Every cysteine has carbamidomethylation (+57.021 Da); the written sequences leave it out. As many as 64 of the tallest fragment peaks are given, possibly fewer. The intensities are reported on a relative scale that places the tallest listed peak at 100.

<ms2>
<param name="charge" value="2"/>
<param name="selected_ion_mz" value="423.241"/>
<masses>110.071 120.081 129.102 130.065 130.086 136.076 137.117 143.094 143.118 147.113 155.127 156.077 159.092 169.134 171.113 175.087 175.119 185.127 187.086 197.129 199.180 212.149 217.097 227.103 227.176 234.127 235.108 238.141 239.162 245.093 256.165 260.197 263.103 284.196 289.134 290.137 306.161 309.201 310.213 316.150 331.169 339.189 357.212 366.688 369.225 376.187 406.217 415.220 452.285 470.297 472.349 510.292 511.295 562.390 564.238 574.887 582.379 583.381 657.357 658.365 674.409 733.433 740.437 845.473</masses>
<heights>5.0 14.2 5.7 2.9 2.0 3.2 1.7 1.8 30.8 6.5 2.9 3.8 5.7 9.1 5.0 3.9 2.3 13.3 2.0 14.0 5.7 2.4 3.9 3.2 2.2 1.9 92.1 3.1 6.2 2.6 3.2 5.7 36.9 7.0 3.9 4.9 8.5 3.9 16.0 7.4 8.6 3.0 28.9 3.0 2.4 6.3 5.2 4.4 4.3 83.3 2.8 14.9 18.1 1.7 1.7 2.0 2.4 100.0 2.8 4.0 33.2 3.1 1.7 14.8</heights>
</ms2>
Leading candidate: DFLLTAR[+10.0083]
Match probability: 0.99
Lower-ranked matches: -
Monoisotopic mass: 844.4682 Da; Intensity explained: 58%; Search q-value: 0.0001; Source protein: Large ribosomal subunit protein eL38 (RPL38, P63173); Position in protein: 10-16; Measured neutral mass: 844.467 Da; Order not shown by the fragments: D1-F2
Interpreted peaks:
mz,ion
120.081,Imm-F
185.127,y1
199.180,int LL-CO
227.176,int LL
235.108,a2
245.093,b2-H2O
256.165,y2
263.103,b2
357.212,y3
376.187,b3
452.285,y4-H2O
470.297,y4
583.381,y5
845.473,parent

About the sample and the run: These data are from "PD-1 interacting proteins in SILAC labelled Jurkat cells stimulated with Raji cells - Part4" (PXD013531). The sample was taken from Homo sapiens. Experimental condition: strain: Jurkat T cells with heavy-labelled Raji B cells; material: PD-1-OST affinity-purified complexes from cell lysate; extract: Strep-Tactin affinity purification. Cleaved with trypsin. What were the spectra measured on? Orbitrap Fusion Lumos. Fragment peaks have been charge-reduced to 1+ wherever their charge could be determined.